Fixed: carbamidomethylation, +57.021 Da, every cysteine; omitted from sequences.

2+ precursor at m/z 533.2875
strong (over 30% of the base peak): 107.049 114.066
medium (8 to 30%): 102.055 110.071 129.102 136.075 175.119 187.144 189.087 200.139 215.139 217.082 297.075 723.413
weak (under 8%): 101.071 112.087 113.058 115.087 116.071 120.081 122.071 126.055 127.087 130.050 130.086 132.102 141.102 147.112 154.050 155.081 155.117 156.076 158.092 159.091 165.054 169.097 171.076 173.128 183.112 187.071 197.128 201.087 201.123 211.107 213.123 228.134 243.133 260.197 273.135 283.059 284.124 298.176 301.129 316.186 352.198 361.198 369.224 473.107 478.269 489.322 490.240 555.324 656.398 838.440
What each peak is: 175.119 y1, 369.224 y3, 555.324 y5, 723.413 y7, 838.440 y8, 228.134 b2, 158.092 y1-NH3, 352.198 y3-NH3, 211.107 b2-NH3, 200.139 a2, 112.087 immonium R-NH3
Candidate sequences:
1. NLDPASVPPR, 75%
2. something else, 25%
Precursor neutral mass: 1064.560 Da

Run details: The sample was prepared from Rattus norvegicus. Experimental condition: method: nanoLC-MS/MS, data-dependent acquisition, label-free. Proteolysis was carried out with trypsin.